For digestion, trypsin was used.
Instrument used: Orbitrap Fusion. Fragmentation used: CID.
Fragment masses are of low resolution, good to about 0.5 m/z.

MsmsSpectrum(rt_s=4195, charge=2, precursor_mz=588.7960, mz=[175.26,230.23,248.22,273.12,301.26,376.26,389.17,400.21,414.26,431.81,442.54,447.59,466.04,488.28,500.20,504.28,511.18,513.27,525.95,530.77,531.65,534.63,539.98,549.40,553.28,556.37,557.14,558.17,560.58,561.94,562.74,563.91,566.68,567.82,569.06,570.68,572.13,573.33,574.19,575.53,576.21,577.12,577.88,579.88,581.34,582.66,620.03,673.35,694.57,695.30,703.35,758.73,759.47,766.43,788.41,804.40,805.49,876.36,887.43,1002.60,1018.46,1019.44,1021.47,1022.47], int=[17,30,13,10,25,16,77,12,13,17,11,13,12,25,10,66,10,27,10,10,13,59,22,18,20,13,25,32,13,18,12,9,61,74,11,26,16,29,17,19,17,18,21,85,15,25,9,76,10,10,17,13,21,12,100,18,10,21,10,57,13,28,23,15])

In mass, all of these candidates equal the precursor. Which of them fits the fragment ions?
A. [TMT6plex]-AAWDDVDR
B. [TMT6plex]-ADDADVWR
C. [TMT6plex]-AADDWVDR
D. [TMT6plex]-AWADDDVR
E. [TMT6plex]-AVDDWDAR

Option A.

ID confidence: firm, 99%
Fragment ions: y1 at 175.26, y2-NH3 or a1 at 273.12, b1 at 301.26, y3 at 389.17, y4 at 504.28, b3 at 558.17, precursor-H2O²⁺ at 579.88, b4 at 673.35, b5 at 788.41, y7 at 876.36, b6 at 887.43, b7 at 1002.60